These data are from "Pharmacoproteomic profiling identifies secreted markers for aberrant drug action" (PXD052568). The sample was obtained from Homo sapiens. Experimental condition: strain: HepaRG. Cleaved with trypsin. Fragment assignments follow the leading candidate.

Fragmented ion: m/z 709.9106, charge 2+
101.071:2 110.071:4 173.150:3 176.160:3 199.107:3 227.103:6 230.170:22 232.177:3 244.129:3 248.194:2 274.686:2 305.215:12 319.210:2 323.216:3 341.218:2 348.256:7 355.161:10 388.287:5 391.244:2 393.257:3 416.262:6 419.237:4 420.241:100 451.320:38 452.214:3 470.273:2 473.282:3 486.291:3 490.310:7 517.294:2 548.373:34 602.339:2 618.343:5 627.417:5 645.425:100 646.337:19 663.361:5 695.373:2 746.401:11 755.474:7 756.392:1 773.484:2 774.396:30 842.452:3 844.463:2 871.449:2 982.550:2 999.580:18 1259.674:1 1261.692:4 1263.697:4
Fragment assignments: 645.43 is y3 | 420.24 is b1 | 451.32 is y1 | 548.37 is y2 | 774.40 is b4 | 646.34 is b3 | 999.58 is y6 | 305.22 is intact tag | 746.40 is a4 | 355.16 is internal PEQ | 755.47 is y4-H2O | 227.10 is internal PE | 618.34 is a3 | 627.42 is y3-H2O | 452.21 is internal PEQP | 199.11 is internal PE-CO | 101.07 is imm Q | 517.29 is b2 | 773.48 is y4 | 871.45 is b5 | 982.55 is y6-NH3 | 756.39 is b4-H2O
Best match: [TMTpro]-DPEQPPK[TMTpro] (0.99)
Modified residues: a TMTpro tag on the N-terminus and a TMTpro tag on K7; Chemical formula: C51[13C]14H105N11[15N]4O19; Theoretical neutral mass: 1417.8062 Da; Matched intensity: 78%; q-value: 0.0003; Precursor neutral mass: 1417.807 Da; Order not shown by the fragments: none